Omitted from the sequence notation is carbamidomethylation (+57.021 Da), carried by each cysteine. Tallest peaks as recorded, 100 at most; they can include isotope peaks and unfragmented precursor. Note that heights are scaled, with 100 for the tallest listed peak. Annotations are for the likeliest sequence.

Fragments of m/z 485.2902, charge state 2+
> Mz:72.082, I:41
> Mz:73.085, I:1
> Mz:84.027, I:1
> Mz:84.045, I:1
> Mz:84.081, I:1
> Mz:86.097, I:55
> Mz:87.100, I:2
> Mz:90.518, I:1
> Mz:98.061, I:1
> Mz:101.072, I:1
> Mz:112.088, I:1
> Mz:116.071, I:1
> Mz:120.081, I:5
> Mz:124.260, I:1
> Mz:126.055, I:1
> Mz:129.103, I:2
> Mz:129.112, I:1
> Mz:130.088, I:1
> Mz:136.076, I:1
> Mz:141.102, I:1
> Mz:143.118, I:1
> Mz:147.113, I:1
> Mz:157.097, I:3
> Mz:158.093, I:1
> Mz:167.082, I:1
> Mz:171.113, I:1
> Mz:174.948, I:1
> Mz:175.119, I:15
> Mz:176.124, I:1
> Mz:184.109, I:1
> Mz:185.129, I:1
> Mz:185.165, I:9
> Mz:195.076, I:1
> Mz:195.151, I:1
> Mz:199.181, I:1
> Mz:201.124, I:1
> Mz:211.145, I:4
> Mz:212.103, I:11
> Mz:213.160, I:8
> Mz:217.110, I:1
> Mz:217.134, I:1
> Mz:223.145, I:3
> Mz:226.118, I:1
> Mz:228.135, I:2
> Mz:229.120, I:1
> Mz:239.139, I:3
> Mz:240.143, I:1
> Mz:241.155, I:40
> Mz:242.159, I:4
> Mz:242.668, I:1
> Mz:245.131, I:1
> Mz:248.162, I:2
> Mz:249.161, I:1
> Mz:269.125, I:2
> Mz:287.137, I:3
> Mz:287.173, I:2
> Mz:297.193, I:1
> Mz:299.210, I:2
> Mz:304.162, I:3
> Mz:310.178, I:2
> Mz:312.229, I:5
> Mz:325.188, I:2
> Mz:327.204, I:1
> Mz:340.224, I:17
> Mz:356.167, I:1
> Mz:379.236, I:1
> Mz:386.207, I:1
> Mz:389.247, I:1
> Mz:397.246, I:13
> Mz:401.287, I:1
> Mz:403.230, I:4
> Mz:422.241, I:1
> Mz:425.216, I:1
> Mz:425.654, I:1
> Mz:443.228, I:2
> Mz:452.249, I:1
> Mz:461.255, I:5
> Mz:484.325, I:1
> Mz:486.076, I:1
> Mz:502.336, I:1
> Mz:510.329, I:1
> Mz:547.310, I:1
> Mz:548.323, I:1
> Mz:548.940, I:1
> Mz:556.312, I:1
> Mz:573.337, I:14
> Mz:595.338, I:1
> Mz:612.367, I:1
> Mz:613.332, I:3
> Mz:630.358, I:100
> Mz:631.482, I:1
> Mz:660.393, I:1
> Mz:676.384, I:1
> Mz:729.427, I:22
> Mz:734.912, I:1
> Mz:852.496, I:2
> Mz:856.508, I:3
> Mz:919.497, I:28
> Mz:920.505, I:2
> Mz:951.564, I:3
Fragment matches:
| m/z | ion |
|---|---|
| 72.082 | imm V |
| 73.085 | imm V 13C |
| 84.045 | imm E-H2O |
| 86.097 | imm L/I |
| 87.100 | imm L/I 13C |
| 112.088 | imm R-NH3 |
| 129.103 | VG-CO internal |
| 129.112 | imm R |
| 143.118 | GL-CO internal |
| 157.097 | VG internal |
| 158.093 | y1-NH3 |
| 171.113 | GL internal |
| 175.119 | y1 |
| 176.124 | y1 13C |
| 201.124 | VE-CO internal |
| 213.160 | a2 |
| 223.145 | b2-H2O |
| 228.135 | GLG internal |
| 229.120 | VE internal |
| 241.155 | b2 |
| 242.159 | b2 13C |
| 287.137 | y2-NH3 |
| 287.173 | y5^2 |
| 304.162 | y2 |
| 312.229 | a3 |
| 327.204 | VGLG internal |
| 340.224 | b3 |
| 379.236 | b4-H2O |
| 386.207 | y3-NH3 |
| 397.246 | b4 |
| 403.230 | y3 |
| 443.228 | y4-NH3 |
| 510.329 | b5 |
| 556.312 | y5-NH3 |
| 573.337 | y5 |
| 613.332 | y6-NH3 |
| 630.358 | y6 |
| 729.427 | y7 |
Hits:
1) (+27.99)-VLVGLGVER | 0.90
PTMs: formylation on the N-terminus
Chemical formula: C43H76N12O13
Monoisotopic mass: 968.5655 Da
Precursor mass error: +0.4 ppm
Share of listed intensity explained: 77%
Neutral mass: 968.566 Da

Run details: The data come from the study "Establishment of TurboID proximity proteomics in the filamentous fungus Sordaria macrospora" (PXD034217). This one is from Sordaria macrospora. Experimental condition: material: mycelium; medium: Sordaria Westergaard's medium with 50 nM biotin and 40 mg/L arginine; time: 4 days growth; treatment: biotin boost 10 µM, 30 min; extract: biotin affinity purification (Strep-Tactin). Digested with trypsin. The instrument in this experiment was Q Exactive HF. Note that fragments of known charge are reported as if singly charged.